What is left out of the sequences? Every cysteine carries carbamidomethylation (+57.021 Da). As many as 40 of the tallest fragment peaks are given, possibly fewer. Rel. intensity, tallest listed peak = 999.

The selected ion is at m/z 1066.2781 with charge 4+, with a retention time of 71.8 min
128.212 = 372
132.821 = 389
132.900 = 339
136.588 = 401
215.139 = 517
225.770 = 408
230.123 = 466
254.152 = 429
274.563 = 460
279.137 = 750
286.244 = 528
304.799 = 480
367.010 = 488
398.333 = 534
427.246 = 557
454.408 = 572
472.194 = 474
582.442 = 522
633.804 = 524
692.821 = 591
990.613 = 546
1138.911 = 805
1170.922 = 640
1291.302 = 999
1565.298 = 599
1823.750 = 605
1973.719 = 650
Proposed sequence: no confident match
Measured neutral mass: 4261.083 Da

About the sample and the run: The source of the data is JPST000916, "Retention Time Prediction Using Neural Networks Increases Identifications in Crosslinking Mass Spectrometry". This one is from Escherichia coli. Experimental condition: material: Fanconi anaemia monoubiquitin ligase complex; extract: SCX fractionation; fraction: SCX 16. The digest was prepared with trypsin. Acquired on Q Exactive.